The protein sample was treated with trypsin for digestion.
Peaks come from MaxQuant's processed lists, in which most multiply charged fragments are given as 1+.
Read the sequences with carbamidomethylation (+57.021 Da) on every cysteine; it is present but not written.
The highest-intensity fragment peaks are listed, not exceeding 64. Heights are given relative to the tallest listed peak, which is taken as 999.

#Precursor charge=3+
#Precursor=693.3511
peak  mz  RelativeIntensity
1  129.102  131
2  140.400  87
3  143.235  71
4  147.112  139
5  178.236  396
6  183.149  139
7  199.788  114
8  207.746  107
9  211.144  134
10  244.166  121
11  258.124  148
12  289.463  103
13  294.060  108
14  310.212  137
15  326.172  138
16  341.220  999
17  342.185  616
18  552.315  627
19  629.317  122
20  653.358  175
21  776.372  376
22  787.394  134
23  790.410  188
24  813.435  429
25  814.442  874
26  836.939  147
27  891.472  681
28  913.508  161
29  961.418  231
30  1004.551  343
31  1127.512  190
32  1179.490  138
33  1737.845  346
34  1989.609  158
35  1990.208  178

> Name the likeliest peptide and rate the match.
MPIVM[+15.9949]SDGNIITHTPNPPK - 0.95

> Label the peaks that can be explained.
341.220 (y3); 891.472 (y8); 552.315 (y5); 342.185 (b3); 1737.845 (b16); 1004.551 (y9); 961.418 (b9); 790.410 (y7); 653.358 (y6); 147.112 (y1); 183.149 (internal-PI-CO); 310.212 (internal-PIV); 211.144 (internal-PI); 129.102 (y1-H2O); 244.166 (y2)